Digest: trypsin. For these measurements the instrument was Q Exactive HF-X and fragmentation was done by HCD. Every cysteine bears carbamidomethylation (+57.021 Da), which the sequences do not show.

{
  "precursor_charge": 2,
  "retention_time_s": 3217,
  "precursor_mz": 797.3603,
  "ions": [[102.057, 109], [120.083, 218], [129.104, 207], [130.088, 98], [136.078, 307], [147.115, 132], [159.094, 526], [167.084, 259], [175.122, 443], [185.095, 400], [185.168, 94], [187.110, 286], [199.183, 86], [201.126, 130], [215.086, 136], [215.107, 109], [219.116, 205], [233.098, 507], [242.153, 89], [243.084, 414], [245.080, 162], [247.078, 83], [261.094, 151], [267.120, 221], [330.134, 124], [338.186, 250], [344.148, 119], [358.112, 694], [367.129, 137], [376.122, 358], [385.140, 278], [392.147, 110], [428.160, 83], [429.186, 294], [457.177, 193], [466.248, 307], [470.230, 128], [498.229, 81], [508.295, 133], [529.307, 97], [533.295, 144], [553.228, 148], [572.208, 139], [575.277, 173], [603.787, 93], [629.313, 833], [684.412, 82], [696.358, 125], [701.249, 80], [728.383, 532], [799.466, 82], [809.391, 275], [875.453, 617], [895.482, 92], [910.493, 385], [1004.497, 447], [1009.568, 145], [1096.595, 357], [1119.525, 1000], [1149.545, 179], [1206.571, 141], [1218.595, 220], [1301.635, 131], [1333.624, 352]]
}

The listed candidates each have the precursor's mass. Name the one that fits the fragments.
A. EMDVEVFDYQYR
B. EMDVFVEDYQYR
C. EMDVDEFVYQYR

C, namely EMDVDEFVYQYR. Matched b and y fragment ions: 9 for A, 9 for B and 12 for C.

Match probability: 0.99
Fragment assignments: 175.122 y1, 338.186 y2, 466.248 y3, 629.313 y4, 728.383 y5, 875.453 y6, 1004.497 y7, 1119.525 y8, 1218.595 y9, 1333.624 y10, 261.094 b2, 376.122 b3, 243.084 b2-H2O, 358.112 b3-H2O, 457.177 b4-H2O, 572.208 b5-H2O, 701.249 b6-H2O, 102.057 a1, 233.098 a2, 187.110 int. DV-CO, 215.107 int. DV, 245.080 int. DE, 247.078 int. MD, 330.134 int. DVD, 344.148 int. VDE, 392.147 int. DEF, 120.083 F immonium, 136.078 Y immonium